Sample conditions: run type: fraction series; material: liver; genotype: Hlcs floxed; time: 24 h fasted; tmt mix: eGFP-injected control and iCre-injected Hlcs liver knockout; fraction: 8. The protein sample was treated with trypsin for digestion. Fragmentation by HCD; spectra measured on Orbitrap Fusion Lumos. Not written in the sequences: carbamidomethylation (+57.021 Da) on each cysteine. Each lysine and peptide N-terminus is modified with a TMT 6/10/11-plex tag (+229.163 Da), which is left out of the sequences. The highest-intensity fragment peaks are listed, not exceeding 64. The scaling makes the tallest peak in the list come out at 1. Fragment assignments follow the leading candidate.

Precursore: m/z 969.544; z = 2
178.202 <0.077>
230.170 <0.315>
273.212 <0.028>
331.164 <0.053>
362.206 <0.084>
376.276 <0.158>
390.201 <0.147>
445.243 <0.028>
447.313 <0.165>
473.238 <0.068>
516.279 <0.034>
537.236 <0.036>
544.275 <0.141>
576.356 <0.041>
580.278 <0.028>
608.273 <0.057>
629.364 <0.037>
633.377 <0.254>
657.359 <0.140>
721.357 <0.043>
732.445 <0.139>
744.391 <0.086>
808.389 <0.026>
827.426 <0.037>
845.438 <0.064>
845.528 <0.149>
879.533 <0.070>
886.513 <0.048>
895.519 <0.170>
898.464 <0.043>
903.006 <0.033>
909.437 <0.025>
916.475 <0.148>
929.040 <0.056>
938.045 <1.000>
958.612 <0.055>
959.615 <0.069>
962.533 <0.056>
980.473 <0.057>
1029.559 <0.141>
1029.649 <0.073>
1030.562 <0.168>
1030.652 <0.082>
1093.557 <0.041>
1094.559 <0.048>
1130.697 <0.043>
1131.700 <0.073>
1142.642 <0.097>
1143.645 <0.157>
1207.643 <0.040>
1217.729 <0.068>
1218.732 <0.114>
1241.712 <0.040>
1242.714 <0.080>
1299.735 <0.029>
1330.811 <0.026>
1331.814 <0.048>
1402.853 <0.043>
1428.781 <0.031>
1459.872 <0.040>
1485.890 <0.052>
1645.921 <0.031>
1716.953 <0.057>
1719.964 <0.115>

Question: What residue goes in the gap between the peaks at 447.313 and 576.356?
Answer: Peak-to-peak difference 129.043; matches glutamate (E), residue mass 129.043.

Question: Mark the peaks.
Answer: {"y1 +K": 376.276, "y2 +A": 447.313, "y3 +E": 576.356, "y4 +G": 633.377, "y5 +V": 732.445, "y6 +L": 845.528, "y7 +I": 958.612, "y8 +A": 1029.649, "y9 +T": 1130.697, "y10 +S": 1217.729, "y11 +L": 1330.811, "b1 +C": 390.201, "b2 +M(ox)": 537.236, "b3 +A": 608.273, "b4 +L": 721.357, "b5 +S": 808.389, "b6 +T": 909.437, "b7 +A": 980.473, "b8 +I": 1093.557, "b2-CH4SO": 473.238, "b3-CH4SO": 544.275, "b4-CH4SO": 657.359, "b5-CH4SO": 744.391, "b6-CH4SO": 845.438, "b7-CH4SO": 916.475, "b8-CH4SO": 1029.559, "b9-CH4SO": 1142.642, "b10-CH4SO": 1241.712, "a1": 362.206, "a3": 580.278, "whole tag": 230.170, "b8-CH4SO isotope": 1030.562, "y8 isotope": 1030.652, "b8 isotope": 1094.559}

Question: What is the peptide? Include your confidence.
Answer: CM(ox)ALSTAILVGEAK (near certain, 99%)

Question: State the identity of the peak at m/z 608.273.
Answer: The signal at m/z 608.273 corresponds to b3, namely the first 3 residues (CMA), charge 1+.

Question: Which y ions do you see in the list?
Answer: y1, y2, y3, y4, y5, y6, y7, y8, y9, y10 and y11.

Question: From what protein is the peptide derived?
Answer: Methylmalonate-semialdehyde/malonate-semialdehyde dehydrogenase [acylating], mitochondrial (Aldh6a1, Q9EQ20), residues 317 to 330.